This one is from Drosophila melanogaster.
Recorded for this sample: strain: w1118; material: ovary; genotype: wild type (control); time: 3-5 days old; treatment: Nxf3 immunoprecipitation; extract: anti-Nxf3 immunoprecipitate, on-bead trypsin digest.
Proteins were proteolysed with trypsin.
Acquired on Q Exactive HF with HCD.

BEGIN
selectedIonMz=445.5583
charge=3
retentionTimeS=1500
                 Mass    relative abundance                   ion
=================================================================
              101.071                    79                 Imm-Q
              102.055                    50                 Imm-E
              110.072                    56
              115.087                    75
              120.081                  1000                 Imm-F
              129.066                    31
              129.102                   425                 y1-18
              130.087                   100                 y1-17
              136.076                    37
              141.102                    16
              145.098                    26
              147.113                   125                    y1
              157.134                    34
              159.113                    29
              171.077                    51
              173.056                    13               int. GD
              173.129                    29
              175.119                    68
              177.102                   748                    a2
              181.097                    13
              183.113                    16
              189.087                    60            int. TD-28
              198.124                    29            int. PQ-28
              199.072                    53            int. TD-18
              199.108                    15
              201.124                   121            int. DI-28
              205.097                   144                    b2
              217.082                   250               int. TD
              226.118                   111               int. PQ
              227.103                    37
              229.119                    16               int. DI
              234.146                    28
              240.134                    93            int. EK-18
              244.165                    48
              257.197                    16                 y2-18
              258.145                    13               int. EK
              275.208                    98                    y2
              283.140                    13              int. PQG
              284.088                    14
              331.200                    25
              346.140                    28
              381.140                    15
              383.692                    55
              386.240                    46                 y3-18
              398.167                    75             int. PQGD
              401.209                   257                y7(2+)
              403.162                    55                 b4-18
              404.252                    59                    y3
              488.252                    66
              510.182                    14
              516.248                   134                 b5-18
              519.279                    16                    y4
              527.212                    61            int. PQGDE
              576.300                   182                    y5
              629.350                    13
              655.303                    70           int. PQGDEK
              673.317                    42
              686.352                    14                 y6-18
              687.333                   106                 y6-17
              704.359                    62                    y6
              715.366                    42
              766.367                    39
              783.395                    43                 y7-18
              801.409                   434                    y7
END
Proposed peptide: GFTDIPQGDEKK (99%)
Mods: none; Elemental formula: C58H91N15O21; Monoisotopic mass: 1333.6514 Da; Mass error: +1.3 ppm; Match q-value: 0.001; Observed mass: 1333.653 Da; Stretches of unproven order: G1-F2, T3-I5